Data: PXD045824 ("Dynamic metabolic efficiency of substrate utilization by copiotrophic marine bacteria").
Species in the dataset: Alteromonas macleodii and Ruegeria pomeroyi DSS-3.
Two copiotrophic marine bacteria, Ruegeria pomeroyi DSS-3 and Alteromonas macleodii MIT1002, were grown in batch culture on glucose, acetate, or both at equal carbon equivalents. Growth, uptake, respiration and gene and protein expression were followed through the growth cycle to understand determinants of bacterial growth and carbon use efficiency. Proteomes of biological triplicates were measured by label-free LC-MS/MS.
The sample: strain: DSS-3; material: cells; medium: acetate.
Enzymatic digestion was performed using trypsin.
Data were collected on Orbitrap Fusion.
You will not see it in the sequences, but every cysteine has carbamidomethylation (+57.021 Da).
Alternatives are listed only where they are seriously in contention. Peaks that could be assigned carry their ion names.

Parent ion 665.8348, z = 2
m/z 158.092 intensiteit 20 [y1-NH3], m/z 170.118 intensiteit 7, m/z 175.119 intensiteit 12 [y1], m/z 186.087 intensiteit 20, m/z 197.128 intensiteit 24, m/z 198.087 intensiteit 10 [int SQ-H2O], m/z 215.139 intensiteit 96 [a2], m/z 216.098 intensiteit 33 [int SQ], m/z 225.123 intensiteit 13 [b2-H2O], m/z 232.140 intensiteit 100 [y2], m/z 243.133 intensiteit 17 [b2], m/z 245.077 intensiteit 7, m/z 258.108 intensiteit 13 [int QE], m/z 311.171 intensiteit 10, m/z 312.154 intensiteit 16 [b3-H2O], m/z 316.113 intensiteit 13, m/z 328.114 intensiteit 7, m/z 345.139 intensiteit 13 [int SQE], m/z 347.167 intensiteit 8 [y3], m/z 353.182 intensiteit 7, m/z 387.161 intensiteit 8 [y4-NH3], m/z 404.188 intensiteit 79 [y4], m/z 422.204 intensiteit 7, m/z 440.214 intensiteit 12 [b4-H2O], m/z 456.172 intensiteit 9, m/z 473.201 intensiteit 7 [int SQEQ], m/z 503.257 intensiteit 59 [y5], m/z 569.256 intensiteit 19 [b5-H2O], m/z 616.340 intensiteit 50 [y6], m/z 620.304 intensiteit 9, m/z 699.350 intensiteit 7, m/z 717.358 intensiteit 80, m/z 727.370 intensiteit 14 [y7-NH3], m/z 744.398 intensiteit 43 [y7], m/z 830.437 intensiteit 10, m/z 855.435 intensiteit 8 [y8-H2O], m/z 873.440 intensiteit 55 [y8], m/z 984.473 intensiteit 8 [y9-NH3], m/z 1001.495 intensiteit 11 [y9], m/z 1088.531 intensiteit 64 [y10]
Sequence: EISQEQLVGDGR (high, 99%)
PTMs: none | Molecular formula: C54H91N17O22 | Calculated mass: 1329.6525 Da | Error: +1.9 ppm | Bonds covered: 10 of 11 | Protein: ABC transporter, permease protein (SPO3815, Q5LLV6) | Residues: 581-592 | Species: Ruegeria pomeroyi | Precursor neutral mass: 1329.655 Da